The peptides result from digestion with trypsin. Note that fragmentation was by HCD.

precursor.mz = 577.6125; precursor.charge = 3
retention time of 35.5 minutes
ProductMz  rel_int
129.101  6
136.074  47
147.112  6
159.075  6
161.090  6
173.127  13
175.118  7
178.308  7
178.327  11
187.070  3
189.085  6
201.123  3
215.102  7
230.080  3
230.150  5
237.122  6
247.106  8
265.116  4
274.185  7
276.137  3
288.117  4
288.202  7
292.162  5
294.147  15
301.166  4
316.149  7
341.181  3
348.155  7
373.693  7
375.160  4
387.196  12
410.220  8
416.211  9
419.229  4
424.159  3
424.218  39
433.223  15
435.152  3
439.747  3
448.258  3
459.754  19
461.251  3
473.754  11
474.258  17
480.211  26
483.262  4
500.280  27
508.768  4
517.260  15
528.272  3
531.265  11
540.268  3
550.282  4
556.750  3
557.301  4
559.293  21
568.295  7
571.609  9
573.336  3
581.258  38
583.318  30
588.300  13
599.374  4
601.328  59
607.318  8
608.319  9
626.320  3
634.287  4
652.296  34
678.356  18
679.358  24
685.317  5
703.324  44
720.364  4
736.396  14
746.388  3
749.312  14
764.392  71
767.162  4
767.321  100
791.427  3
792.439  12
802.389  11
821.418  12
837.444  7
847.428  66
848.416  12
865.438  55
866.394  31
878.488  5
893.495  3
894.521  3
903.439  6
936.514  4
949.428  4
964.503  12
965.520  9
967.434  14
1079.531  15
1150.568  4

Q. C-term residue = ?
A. Lysine, K.

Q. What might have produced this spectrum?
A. RTEITYTVDATGEM(+15.99)K - confident

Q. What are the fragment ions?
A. 129.10 = y1-H2O, 136.07 = imm. Y, 147.11 = y1, 159.08 = int TG, 173.13 = int TV-CO, 187.07 = int DA, 201.12 = int TV, 215.10 = int VD, 230.15 = y2-CH4SO, 237.12 = int TY-CO, 247.11 = int TY-H2O, 265.12 = int TY, 276.14 = y2-H2O, 288.12 = int DAT, 292.16 = b5-H2O(2+), 294.15 = y2, 301.17 = b5(2+), 316.15 = int TVD, 373.69 = b6-H2O(2+), 375.16 = y7-H2O(2+), 387.20 = b3, 416.21 = y4-CH4SO, 424.22 = b7-H2O(2+), 433.22 = b7(2+), 435.15 = int TGEM(+15.99), 473.75 = b8-H2O(2+), 480.21 = y4, 500.28 = b4, 517.26 = y5-CH4SO, 531.27 = b9-H2O(2+), 540.27 = b9(2+), 556.75 = y10-H2O(2+), 571.61 = precursor-H2O(3+), 573.34 = a5, 581.26 = y5, 583.32 = b5-H2O, 588.30 = y6-CH4SO, 601.33 = b5, 634.29 = y6-H2O, 652.30 = y6, 703.32 = y7-CH4SO, 736.40 = a6, 746.39 = b6-H2O, 749.31 = y7-H2O, 764.39 = b6, 767.32 = y7, 802.39 = y8-CH4SO, 837.44 = a7, 847.43 = b7-H2O, 848.42 = b7-NH3, 865.44 = b7, 866.39 = y8, 903.44 = y9-CH4SO, 936.51 = a8, 949.43 = y9-H2O, 964.50 = b8, 967.43 = y9, 1079.53 = b9, 1150.57 = b10